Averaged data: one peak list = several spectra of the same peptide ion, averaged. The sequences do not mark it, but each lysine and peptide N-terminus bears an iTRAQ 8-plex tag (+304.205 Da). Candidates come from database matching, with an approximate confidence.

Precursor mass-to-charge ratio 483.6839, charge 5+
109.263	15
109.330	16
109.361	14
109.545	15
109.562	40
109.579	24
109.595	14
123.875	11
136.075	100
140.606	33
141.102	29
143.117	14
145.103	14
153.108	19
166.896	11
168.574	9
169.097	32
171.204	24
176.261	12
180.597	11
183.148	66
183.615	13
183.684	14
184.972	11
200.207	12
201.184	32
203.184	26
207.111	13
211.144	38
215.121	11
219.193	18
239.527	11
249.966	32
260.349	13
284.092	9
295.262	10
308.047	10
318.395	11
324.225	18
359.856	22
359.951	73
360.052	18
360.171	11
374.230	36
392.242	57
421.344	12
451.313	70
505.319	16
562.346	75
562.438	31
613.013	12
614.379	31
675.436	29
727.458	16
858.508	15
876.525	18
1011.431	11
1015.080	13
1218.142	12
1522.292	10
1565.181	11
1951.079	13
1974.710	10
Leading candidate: SIGINSFGASAPAPLLYK (high)
PTMs: only the fixed ones | Calculated monoisotopic mass: 2413.3831 Da | Backbone bonds with an ion: 7 of 17 | Organism: Arabidopsis thaliana
Interpreted peaks:
136.075 imm Y
324.225 PLL internal
392.242 b1
451.313 y1
505.319 b2
562.346 b3
614.379 y2
675.436 b4
727.458 y3
858.508 b6-H2O

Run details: Species of origin: Arabidopsis thaliana. Fragmentation was carried out by HCD.